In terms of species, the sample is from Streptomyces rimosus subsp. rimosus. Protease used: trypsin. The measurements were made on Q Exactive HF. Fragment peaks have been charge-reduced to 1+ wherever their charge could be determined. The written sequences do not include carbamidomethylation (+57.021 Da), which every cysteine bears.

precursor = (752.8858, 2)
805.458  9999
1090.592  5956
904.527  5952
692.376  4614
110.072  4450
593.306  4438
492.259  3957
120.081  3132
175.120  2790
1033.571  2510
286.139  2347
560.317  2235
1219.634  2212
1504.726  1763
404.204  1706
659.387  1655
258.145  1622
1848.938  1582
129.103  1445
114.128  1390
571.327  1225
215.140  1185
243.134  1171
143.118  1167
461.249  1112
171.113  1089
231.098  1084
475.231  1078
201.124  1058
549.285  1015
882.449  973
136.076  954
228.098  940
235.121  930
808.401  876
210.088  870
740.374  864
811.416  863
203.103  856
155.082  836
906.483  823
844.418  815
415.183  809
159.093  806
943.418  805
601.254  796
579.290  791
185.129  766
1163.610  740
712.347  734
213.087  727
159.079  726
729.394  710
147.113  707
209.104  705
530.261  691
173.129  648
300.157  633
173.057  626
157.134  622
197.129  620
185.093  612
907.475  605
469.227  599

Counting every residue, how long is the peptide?
Residue count: 14.

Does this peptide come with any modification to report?
No.

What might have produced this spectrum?
DGLEGEVLVTPGYR (0.99)

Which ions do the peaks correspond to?
- 805.46: y7
- 1090.59: y10
- 904.53: y8
- 692.38: y6
- 593.31: y5
- 492.26: y4
- 175.12: y1
- 1033.57: y9
- 286.14: b3
- 1219.63: y11
- 258.15: a3
- 215.14: int(LE-CO)
- 243.13: int(LE)
- 143.12: int(GL-CO)
- 171.11: int(GL)
- 475.23: y4-NH3
- 201.12: int(VT)
- 136.08: imm Y
- 155.08: int(PG)
- 415.18: b4
- 601.25: b6
- 173.13: int(VT-CO)
- 300.16: int(GLE)
- 173.06: b2

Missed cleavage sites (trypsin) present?
None present.

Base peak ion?
Peak m/z 805.458 -> y7: the last 7 residues (LVTPGYR), charge 1+.

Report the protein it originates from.
Sugar phosphatase YidA (yidA, A0ABY3Z1Z1), residues 127 to 140.

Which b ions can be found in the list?
b2, b3, b4 and b6.